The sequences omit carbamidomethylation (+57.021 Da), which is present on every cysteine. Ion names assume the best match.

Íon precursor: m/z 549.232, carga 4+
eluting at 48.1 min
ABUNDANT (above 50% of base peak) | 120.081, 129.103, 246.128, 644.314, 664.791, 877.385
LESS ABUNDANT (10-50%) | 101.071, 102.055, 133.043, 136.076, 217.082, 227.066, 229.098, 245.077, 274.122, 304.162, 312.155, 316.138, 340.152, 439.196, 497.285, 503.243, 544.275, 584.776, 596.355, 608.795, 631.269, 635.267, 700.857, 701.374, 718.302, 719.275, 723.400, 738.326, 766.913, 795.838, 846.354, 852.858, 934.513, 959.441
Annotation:
| m/z | ion |
|---|---|
| 120.081 | F immonium |
| 664.791 | y10 2+ |
| 246.128 | a2 |
| 877.385 | y7 |
| 136.076 | Y immonium |
| 738.326 | y11 2+ |
| 133.043 | a1 |
| 584.776 | y9 2+ |
| 439.196 | y7 2+ |
| 795.838 | y12 2+ |
| 852.858 | y13 2+ |
| 217.082 | DT internal |
| 274.122 | b2 |
| 503.243 | y8 2+ |
Candidates, best first:
- CLDTNDFCYKPCKSRDD (99%)
Mods: only the fixed ones | Formula: C89H136N26O33S3 | Explained intensity: 46% | Bonds covered: 8 of 16 | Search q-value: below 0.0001 | Neutral mass: 2192.899 Da

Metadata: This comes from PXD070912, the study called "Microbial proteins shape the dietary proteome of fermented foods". The sample: material: tempeh; extract: SDS lysate, S-Trap tryptic peptides. Digestion enzyme: trypsin. Fragmentation was carried out by HCD, with Orbitrap Exploris 480 as the instrument.